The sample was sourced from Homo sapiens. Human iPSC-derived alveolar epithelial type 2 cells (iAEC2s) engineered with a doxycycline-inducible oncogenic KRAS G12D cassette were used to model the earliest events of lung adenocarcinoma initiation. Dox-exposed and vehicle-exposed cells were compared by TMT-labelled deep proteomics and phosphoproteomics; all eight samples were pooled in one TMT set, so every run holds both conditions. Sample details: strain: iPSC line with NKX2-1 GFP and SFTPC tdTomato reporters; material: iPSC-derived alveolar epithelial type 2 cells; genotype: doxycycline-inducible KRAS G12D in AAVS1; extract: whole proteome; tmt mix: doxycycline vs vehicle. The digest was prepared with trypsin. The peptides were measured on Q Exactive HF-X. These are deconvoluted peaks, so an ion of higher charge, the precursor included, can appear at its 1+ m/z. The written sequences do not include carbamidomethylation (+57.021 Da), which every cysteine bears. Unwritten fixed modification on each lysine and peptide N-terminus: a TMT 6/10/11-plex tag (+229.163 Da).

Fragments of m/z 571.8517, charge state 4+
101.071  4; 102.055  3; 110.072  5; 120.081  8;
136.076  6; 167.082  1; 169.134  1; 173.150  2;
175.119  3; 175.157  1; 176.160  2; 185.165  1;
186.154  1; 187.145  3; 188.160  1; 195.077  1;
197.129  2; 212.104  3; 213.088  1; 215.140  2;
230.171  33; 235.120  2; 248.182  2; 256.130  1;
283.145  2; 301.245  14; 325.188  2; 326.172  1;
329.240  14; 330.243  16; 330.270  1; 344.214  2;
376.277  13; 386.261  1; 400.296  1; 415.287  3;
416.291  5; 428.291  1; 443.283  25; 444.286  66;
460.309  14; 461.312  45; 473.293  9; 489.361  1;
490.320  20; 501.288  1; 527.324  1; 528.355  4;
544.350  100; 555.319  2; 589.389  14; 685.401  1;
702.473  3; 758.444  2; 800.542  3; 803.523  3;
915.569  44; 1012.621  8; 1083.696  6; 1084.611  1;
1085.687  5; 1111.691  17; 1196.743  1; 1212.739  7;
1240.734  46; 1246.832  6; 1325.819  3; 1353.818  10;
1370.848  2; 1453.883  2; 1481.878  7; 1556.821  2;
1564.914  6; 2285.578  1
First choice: NVKDPVEIQTLVNK - 99%
Modified residues: only the fixed ones; Molecular formula: C94[13C]12H181N22[15N]3O29; Explained intensity: 45%; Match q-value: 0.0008; Protein match: LYR motif-containing protein 4 (LYRM4, Q9HD34); Residues: 45-58; Taxon: Homo sapiens; Order not shown by the fragments: none
Interpreted peaks: 101.071 is imm. Q, 102.055 is imm. E, 230.171 is whole tag, 326.172 is int. PVE, 344.214 is b1, 376.277 is y1, 415.287 is a2, 443.283 is b2, 473.293 is y2-NH3, 490.320 is y2, 589.389 is y3, 702.473 is y4, 800.542 is b3, 803.523 is y5, 915.569 is b4, 1012.621 is b5, 1083.696 is a6, 1111.691 is b6, 1212.739 is a7, 1240.734 is b7, 1325.819 is a8, 1353.818 is b8, 1453.883 is a9, 1481.878 is b9, 1564.914 is b10-H2O